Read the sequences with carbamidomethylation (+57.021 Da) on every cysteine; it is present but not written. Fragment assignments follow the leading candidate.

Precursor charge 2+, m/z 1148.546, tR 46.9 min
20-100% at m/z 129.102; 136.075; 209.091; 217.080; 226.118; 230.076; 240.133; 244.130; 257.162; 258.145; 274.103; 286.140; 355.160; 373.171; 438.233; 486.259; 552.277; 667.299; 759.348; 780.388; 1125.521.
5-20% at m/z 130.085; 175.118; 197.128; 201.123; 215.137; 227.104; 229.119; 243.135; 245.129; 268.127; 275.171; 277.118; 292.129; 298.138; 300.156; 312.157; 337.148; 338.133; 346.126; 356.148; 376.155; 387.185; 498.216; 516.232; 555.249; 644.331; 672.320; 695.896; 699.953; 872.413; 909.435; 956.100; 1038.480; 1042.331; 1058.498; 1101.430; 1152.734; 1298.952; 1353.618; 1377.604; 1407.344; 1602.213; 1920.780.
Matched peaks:
mz,ion
275.171,y2+ +QK
438.233,y3+ +Y
552.277,y4+ +N
667.299,y5+ +D
780.388,y6+ +L
909.435,y7+ +E
1038.480,y8+ +E
1125.521,y9+ +S
1353.618,y11+ +DL
244.130,b2+ +DK
373.171,b3+ +E
486.259,b4+ +I
644.331,b6+ +SA
759.348,b7+ +D
1058.498,b10+ +LAD
129.102,y1-H2O+
130.085,y1-NH3+
257.162,y2-H2O+
258.145,y2-NH3+
226.118,b2-H2O+
227.104,b2-NH3+
355.160,b3-H2O+
356.148,b3-NH3+
201.123,int. IS
215.137,int. EI-CO
217.080,int. SE
229.119,int. DL
230.076,int. DN
243.135,int. EI
274.103,int. SAD
292.129,int. YQ
300.156,int. ADL
346.126,int. SEE
387.185,int. ISAD
136.075,imm(Y)
Suggested sequence: DKEISADLADLSEELDNYQK, probability 99%
Mods: none
Bonds covered: 15 of 19

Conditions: Recorded for this sample: run type: standard. The technique used to fragment the peptides was HCD. Sample: chemically synthesised peptides.